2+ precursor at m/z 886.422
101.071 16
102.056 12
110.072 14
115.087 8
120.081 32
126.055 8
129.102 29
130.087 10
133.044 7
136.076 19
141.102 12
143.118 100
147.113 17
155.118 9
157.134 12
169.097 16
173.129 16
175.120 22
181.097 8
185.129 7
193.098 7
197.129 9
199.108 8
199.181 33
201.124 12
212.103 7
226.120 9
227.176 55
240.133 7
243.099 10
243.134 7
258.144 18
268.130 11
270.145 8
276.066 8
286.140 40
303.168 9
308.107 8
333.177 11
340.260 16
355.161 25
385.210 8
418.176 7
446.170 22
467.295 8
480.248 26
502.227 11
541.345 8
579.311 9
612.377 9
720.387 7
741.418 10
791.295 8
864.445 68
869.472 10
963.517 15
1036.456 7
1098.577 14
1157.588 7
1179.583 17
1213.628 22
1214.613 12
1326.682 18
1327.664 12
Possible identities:
1. (+57.02)-IDC(+57.02)FSEVPTSVFGEK (65%)
2. ID(+57.02)C(+57.02)FSEVPTSVFGEK (5%)
The site of the modification is ambiguous.
Precursor neutral mass: 1770.829 Da
Fragment matches for the first candidate:
101.071 16 ?
102.056 12 immonium E
110.072 14 ?
115.087 8 ?
120.081 32 immonium F
126.055 8 ?
129.102 29 y1-H2O
130.087 10 y1-NH3
133.044 7 immonium C(cam)
136.076 19 ?
141.102 12 ?
143.118 100 a1
147.113 17 y1
155.118 9 ?
157.134 12 ?
169.097 16 ?
173.129 16 ?
175.120 22 ?
181.097 8 PT-H2O internal
185.129 7 ?
193.098 7 ?
197.129 9 VP internal
199.108 8 PT internal
199.181 33 ?
201.124 12 ?
212.103 7 ?
226.120 9 ?
227.176 55 ?
240.133 7 ?
243.099 10 ?
243.134 7 ?
258.144 18 a2
268.130 11 b2-H2O
270.145 8 ?
276.066 8 DC(+57.02) internal
286.140 40 b2
303.168 9 ?
308.107 8 C(+57.02)F internal
333.177 11 y3
340.260 16 ?
355.161 25 ?
385.210 8 VPTS internal
418.176 7 a3
446.170 22 b3
467.295 8 ?
480.248 26 y4
502.227 11 ?
541.345 8 ?
579.311 9 y5
612.377 9 ?
720.387 7 ?
741.418 10 ?
791.295 8 b6-H2O
864.445 68 y8
869.472 10 ?
963.517 15 y9
1036.456 7 ?
1098.577 14 ?
1157.588 7 ?
1179.583 17 y11
1213.628 22 ?
1214.613 12 ?
1326.682 18 ?
1327.664 12 ?

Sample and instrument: Species in the dataset: Escherichia coli and Homo sapiens. Sample details: strain: HEK-293; material: cells; method: Q Exactive, data-dependent HCD, unlabeled. The peptides result from digestion with trypsin. For these spectra the fragmentation method was HCD.